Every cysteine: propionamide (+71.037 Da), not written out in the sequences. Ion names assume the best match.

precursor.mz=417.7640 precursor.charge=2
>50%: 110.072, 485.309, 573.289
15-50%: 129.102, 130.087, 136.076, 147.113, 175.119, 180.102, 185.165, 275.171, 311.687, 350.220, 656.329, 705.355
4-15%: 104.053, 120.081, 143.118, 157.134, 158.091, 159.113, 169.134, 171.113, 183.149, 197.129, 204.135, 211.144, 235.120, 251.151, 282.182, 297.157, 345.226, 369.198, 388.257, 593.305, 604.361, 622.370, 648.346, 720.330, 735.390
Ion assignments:
147.113	y1 +K
204.135	y2 +G
275.171	y3 +A
388.257	y4 +L
485.309	y5 +P
622.370	y6 +H
311.687	y6^2+
350.220	b3 +VLH
129.102	y1-H2O
130.087	y1-NH3
185.165	a2
183.149	int. PL-CO
211.144	int. PL
235.120	int. HP
251.151	int. LH
282.182	int. PLA
110.072	imm. H
Interpretation: VLHPLAGK (confident)
Molecular formula: C39H67N11O9 | Theoretical neutral mass: 833.5123 Da | Matched intensity: 52% | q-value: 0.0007 | Measured neutral mass: 833.513 Da

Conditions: Protein digestion was performed with trypsin. MS used: Q Exactive.